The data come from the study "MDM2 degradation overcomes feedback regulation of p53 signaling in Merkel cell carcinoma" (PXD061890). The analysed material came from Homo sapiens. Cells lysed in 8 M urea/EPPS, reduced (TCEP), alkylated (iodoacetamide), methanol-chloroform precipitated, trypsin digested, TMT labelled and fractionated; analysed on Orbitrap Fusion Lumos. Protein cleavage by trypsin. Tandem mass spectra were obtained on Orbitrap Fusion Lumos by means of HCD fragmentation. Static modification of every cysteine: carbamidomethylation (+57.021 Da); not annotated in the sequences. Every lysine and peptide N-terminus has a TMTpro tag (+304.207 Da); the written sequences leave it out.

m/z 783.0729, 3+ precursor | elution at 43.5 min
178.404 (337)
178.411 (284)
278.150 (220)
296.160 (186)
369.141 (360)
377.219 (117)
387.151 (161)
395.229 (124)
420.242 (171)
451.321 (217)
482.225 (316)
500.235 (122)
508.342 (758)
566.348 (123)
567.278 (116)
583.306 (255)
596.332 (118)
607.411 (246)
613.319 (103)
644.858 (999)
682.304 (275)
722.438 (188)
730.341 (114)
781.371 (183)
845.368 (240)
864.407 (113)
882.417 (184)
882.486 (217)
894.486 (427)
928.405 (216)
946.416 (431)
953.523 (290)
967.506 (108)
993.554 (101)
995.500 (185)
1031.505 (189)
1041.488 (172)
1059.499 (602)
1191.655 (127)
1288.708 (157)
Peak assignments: 278.150 is internal PPT-H2O; 296.160 is internal PPT; 387.151 is internal VGDD; 395.229 is internal PPTV; 420.242 is b1; 451.321 is y1; 508.342 is y2; 567.278 is internal PPTVGD; 583.306 is b2; 596.332 is y9++; 607.411 is y3; 644.858 is y10++; 722.438 is y4; 730.341 is b3; 781.371 is b4-CH4SO; 845.368 is b4; 882.417 is b5-CH4SO; 894.486 is y6; 928.405 is b5-H2O; 946.416 is b5; 993.554 is y7; 995.500 is b6-CH4SO; 1031.505 is a6; 1041.488 is b6-H2O; 1059.499 is b6; 1191.655 is y9; 1288.708 is y10
Best match: DYM(ox)DTLPPTVGDDVGK, probability 0.99
Chemical formula: C90[13C]14H165N19[15N]4O35S
Theoretical neutral mass: 2346.1910 Da
Matched intensity: 72%
Bond coverage: 13 of 15
From protein: Cleavage and polyadenylation specificity factor subunit 6 (CPSF6, Q16630)
Protein positions: 51-66
Protein's organism: Homo sapiens
Neutral mass: 2346.197 Da